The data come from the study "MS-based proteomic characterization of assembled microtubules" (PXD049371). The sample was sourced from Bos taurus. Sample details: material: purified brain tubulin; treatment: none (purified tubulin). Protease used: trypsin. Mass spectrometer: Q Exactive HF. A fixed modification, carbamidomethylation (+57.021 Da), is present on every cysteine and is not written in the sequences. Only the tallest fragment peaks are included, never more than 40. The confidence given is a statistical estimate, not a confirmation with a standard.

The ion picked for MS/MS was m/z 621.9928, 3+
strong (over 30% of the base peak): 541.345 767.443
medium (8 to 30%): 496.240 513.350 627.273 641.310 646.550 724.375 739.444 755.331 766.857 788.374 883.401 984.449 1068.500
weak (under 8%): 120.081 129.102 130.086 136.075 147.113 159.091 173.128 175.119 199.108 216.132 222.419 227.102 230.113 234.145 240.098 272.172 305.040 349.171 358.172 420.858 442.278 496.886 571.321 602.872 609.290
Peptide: RALTVPELTQQMFDSK, high, 99%
Modified residues: none
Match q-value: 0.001
Measured neutral mass: 1862.957 Da
Peptide ends: one end was not made by the enzyme
Order taken from the database: R1-T4, P6-E7
Peak identities:
120.081	imm(F)
129.102	y1-H2O
130.086	y1-NH3
147.113	y1
199.108	internal PE-CO
216.132	y2-H2O
227.102	internal PE
230.113	internal TQ
234.145	y2
349.171	y3
358.172	internal TQQ
442.278	b4
496.240	y4
513.350	a5
541.345	b5
627.273	y5
739.444	a7
755.331	y6
767.443	b7
883.401	y7
984.449	y8